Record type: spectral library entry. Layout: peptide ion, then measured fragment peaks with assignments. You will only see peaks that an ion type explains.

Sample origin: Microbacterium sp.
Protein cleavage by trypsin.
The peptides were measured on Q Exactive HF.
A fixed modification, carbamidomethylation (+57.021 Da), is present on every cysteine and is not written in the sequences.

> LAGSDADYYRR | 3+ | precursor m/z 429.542
mz:112.087 int:10 immonium R-NH3
mz:117.066 int:3 internal-GS-CO
mz:127.050 int:3 internal-GS-H2O
mz:129.066 int:10 internal-AG
mz:136.076 int:13 immonium Y
mz:145.061 int:9 internal-GS
mz:157.134 int:100 a2
mz:158.093 int:3 y1-NH3
mz:159.077 int:5 internal-DA-CO
mz:175.119 int:51 y1
mz:185.128 int:34 b2
mz:187.072 int:5 internal-DA
mz:203.067 int:4 internal-SD
mz:216.098 int:3 internal-AGS
mz:242.077 int:13 internal-GSD-H2O
mz:260.088 int:10 internal-GSD
mz:302.098 int:3 internal-DAD
mz:314.194 int:5 y2-NH3
mz:331.123 int:5 internal-AGSD
mz:422.210 int:32 y6 2+
mz:477.257 int:12 y3-NH3
mz:551.749 int:51 y9 2+
mz:587.266 int:50 y10 2+
mz:640.320 int:19 y4-NH3
mz:657.347 int:5 y4
mz:755.344 int:17 y5-NH3
mz:826.382 int:11 y6-NH3
mz:941.412 int:5 y7-NH3
Assignment confidence: confident, 99%